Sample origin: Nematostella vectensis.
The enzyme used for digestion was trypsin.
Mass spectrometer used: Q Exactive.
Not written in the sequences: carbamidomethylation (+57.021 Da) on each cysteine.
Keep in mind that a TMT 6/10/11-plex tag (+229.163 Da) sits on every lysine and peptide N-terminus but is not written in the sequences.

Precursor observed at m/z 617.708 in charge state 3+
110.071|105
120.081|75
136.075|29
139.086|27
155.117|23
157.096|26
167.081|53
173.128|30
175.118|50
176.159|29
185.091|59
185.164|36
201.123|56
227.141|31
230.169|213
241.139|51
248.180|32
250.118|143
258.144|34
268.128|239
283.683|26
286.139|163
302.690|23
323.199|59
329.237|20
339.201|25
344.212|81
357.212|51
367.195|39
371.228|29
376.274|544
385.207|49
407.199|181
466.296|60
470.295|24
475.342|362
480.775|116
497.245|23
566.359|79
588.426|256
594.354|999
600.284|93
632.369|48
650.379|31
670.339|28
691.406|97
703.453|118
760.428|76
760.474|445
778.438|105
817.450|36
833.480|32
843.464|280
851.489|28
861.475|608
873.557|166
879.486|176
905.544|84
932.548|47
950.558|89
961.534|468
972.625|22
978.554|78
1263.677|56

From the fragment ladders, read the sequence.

Precursor m/z 617.708 at 3+ works out to 1850.102 Da neutral mass.

y series, read from the C-terminus, beginning at water plus a proton (19.018):
y1 376.274: +357.256 = K(+229.16)
y2 475.342: +99.068 = V
y3 588.426: +113.084 = L/I
y4 703.453: +115.027 = D
y5 760.474: +57.021 = G
y6 873.557: +113.083 = L/I
y7 972.625: +99.068 = V
From: last y ion; to: whole peptide (MH+); difference: 878.48 = residues not identified by this step

From the N-terminus, the b series, with one proton (1.007) as its origin:
b1 344.212: +343.205 = N with the terminal +229.16
b3 594.354: +250.142 = possibly H + L/I (order not shown)
b4 691.406: +97.052 = P
b5 778.438: +87.032 = S
b6 879.486: +101.048 = T
b7 978.554: +99.068 = V
b 1263.677: +285.123 = residues not identified by this step
The gap from the last b ion to the whole peptide (MH+, less water) is 569.42, which corresponds to residues not identified by this step

That gives N[250.142 Da]PSTVLGDLVK; these steps do not settle the rest. Leu and Ile weigh the same, so both are written L.

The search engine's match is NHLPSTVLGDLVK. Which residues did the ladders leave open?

250.142: HL, 250.143 by calculation
The peptide's calculated mass is 1850.103 Da.

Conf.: 99%
Peak labels: 110.071 immonium H; 157.096 int. PS-CO; 167.081 int. PS-H2O; 173.128 int. TV-CO; 185.091 int. PS; 201.123 int. TV; 230.169 tag ion; 241.139 b2++; 268.128 int. PST-H2O; 286.139 int. PST; 344.212 b1; 371.228 int. TVLG; 376.274 y1; 385.207 int. PSTV; 475.342 y2; 480.775 b7-H2O++; 566.359 a3; 588.426 y3; 594.354 b3; 691.406 b4; 703.453 y4; 760.428 b5-H2O; 760.474 y5; 778.438 b5; 851.489 a6; 861.475 b6-H2O; 873.557 y6; 879.486 b6; 950.558 a7; 961.534 b7-NH3; 972.625 y7; 978.554 b7; 1263.677 b10